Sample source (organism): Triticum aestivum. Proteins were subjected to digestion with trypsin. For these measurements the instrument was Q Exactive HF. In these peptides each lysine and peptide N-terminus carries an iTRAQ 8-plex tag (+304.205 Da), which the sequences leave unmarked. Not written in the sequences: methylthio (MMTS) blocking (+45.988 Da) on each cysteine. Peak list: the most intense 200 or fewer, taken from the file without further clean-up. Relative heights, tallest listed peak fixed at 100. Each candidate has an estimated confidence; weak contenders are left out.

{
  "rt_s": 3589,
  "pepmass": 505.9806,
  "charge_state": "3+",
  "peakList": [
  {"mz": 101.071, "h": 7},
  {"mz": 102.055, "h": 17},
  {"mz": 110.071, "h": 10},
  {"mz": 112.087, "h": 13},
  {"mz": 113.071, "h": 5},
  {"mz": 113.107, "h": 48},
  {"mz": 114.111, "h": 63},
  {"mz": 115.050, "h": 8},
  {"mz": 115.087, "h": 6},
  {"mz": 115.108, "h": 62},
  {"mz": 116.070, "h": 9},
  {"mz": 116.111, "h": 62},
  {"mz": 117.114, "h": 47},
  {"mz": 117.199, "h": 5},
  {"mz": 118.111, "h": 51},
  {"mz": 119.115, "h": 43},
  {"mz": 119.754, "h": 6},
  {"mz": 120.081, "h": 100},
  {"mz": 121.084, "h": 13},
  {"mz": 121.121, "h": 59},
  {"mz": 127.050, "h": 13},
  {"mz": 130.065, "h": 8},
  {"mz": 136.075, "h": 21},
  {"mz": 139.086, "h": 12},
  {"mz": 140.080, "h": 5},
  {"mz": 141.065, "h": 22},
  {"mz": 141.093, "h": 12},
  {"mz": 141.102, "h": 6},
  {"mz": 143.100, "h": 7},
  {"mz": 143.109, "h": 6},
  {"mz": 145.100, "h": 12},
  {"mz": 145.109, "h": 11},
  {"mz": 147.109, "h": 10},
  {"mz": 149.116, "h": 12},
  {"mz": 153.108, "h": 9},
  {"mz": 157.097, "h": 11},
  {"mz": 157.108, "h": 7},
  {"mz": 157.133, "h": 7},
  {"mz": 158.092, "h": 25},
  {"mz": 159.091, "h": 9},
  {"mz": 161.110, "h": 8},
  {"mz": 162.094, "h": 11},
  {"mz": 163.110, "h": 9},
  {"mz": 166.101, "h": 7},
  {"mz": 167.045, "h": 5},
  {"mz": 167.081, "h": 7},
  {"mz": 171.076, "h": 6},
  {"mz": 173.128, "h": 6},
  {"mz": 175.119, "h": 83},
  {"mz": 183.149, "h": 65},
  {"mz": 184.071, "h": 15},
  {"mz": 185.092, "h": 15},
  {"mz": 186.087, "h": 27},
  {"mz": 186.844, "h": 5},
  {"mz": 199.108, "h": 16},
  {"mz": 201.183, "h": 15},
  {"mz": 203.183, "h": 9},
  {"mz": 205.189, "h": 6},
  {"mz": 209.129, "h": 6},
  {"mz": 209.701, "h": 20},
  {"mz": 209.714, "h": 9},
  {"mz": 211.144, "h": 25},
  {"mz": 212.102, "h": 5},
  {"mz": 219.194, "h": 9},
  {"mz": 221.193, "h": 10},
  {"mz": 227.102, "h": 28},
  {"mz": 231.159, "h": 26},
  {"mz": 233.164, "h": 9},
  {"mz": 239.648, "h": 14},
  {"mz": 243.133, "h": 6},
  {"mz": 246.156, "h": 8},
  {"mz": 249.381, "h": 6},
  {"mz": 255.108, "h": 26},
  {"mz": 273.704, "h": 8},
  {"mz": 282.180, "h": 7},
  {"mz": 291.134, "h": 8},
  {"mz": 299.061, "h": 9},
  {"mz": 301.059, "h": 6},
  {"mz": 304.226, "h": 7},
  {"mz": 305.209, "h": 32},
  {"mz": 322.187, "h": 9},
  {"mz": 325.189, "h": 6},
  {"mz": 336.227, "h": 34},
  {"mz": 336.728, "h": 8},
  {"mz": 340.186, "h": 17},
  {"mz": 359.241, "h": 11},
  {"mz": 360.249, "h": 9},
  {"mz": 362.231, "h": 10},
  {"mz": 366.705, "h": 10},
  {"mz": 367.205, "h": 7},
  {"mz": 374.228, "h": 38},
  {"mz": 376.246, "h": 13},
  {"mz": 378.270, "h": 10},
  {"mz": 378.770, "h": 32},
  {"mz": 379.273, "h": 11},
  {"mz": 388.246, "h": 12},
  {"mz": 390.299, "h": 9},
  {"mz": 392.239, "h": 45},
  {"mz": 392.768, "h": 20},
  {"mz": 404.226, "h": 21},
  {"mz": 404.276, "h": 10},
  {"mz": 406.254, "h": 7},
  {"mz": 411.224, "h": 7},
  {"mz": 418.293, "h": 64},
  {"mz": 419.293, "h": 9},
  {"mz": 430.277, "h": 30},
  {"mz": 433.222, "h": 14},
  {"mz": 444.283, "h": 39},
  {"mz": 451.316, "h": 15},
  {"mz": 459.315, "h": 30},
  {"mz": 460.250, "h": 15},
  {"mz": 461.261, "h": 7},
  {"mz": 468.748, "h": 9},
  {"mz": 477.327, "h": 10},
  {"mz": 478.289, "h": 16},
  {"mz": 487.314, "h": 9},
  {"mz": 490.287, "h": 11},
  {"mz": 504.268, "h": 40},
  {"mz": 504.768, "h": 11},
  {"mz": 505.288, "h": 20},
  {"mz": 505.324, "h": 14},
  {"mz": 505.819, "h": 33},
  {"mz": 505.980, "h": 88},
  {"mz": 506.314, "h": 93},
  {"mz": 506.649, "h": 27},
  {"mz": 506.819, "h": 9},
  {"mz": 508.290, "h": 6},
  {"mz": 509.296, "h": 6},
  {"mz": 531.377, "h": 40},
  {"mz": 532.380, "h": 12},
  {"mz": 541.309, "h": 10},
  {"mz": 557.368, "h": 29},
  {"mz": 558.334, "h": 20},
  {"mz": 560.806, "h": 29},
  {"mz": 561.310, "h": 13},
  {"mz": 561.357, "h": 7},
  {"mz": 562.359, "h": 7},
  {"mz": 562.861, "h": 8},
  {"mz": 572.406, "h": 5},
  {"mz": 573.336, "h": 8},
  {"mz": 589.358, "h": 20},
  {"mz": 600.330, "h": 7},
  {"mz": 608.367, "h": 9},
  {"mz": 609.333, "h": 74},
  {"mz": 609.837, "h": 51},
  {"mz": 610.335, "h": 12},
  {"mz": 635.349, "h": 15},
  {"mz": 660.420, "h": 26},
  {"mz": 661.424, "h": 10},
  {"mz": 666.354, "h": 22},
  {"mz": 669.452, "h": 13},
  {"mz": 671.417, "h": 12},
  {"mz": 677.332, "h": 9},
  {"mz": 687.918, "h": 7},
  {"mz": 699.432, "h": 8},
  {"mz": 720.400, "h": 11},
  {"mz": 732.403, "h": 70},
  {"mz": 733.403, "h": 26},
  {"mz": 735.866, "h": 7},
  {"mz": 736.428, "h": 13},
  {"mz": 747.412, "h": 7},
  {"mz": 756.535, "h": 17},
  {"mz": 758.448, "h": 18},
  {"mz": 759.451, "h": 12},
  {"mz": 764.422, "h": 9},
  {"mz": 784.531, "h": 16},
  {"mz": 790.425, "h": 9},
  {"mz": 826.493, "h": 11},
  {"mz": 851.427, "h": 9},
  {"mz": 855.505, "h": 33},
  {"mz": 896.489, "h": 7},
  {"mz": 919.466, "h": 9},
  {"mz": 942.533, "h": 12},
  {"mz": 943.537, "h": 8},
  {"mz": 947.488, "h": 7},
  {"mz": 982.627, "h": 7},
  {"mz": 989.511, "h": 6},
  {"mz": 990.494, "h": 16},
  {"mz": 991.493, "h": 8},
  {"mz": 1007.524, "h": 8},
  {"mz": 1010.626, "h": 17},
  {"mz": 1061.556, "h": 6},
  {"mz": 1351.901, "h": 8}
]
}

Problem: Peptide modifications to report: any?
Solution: Negative.

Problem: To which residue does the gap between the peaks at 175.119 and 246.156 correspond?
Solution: The spacing of 71.037 matches alanine (A), whose residue mass is 71.037.

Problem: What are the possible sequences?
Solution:
#1 RIPIPELFAR (prob. 99%)

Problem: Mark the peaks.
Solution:
506.314,prec^3+ isotope
505.980,prec^3+
175.119,y1
732.403,y6
114.111,reporter
115.108,reporter
116.111,reporter
121.121,reporter
118.111,reporter
113.107,reporter
117.114,reporter
119.115,reporter
336.227,b3^2+
557.368,b2-NH3
506.649,prec^3+ 2nd isotope
733.403,y6 isotope
231.159,b1^2+
158.092,y1-NH3
392.768,b4^2+
102.055,immonium E
756.535,a4
1010.626,b6
784.531,b4
635.349,y5
112.087,immonium R-NH3
671.417,b9^2+
942.533,y8
366.705,y6^2+
943.537,y8 isotope
246.156,y2
336.728,b3^2+ isotope
367.205,y6^2+ isotope
982.627,a6
157.108,y1-H2O

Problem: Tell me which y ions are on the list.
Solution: y1, y2, y5, y6 and y8.

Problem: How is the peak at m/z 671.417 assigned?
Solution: m/z 671.417 represents b9^2+, namely the first 9 residues (RIPIPELFA), charge 2+.